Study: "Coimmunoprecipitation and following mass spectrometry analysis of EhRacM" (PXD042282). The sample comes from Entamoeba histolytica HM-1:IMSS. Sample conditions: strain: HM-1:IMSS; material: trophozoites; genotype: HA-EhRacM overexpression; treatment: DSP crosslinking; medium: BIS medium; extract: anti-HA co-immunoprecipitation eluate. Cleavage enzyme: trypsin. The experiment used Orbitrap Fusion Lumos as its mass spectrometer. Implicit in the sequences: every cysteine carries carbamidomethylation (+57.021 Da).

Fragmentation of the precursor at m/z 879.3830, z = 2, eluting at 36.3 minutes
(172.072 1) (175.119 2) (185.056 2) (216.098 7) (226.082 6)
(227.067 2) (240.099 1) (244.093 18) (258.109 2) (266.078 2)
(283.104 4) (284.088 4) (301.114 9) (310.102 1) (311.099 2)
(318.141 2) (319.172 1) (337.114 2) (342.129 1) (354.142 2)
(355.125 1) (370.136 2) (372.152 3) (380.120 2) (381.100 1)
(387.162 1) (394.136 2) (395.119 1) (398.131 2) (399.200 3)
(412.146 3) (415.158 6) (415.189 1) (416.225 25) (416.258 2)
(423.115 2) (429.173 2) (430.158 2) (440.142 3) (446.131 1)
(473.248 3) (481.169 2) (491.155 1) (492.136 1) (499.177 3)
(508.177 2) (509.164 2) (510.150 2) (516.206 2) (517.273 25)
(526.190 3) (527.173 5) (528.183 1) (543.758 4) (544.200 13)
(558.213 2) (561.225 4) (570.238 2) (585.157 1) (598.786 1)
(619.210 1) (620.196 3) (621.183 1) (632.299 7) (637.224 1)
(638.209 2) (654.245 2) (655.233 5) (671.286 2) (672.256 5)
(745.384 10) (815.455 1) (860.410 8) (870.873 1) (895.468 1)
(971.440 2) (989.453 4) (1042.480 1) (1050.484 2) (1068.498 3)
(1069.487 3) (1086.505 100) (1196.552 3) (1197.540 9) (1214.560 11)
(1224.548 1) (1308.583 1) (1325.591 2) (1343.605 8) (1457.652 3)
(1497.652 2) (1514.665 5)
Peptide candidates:
1. NEGNEQPEDLDTPGSR (confidence 99%)
Molecular formula: C69H108N22O32 | Theoretical neutral mass: 1756.7500 Da | Intensity explained: 83% | Bond coverage: 13 of 15 | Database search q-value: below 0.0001 | Protein match: SNF7 family protein (EHI_194400, C4LZV3) | Protein positions: 207-222 | Taxon: Entamoeba histolytica | Measured neutral mass: 1756.751 Da | Order taken from the database: N1-E2, G14-S15
Fragment annotation: y_1+ = 175.119, y_3+ = 319.172, y_4+ = 416.225, y_5+ = 517.273, y_6+ = 632.299, y_7+ = 745.384, y_8+ = 860.410, y_9+ = 989.453, y_10+ = 1086.505, y_10++ = 543.758, y_11+ = 1214.560, y_12+ = 1343.605, y_13+ = 1457.652, y_14+ = 1514.665, b_2+ = 244.093, b_3+ = 301.114, b_4+ = 415.158, b_5+ = 544.200, b_6+ = 672.256, y_4-NH3+ = 399.200, y_9-H2O+ = 971.440, y_10-H2O+ = 1068.498, y_10-NH3+ = 1069.487, y_11-H2O+ = 1196.552, y_11-NH3+ = 1197.540, y_11-H2O++ = 598.786, y_12-H2O+ = 1325.591, y_14-NH3+ = 1497.652, b_2-H2O+ = 226.082, b_2-NH3+ = 227.067, b_3-H2O+ = 283.104, b_3-NH3+ = 284.088, b_4-NH3+ = 398.131, b_5-H2O+ = 526.190, b_5-NH3+ = 527.173, b_6-H2O+ = 654.245, b_6-NH3+ = 655.233, a_2+ = 216.098, a_4+ = 387.162, a_5+ = 516.206, precursor-NH3++ = 870.873, internal GN = 172.072, internal EQ-H2O = 240.099, internal EQ = 258.109, internal PED = 342.129, internal NEQ-H2O = 354.142, internal NEQ = 372.152, internal GNEQ = 429.173, internal EGNE = 430.158, internal PEDLD = 570.238, internal PEDLDT = 671.286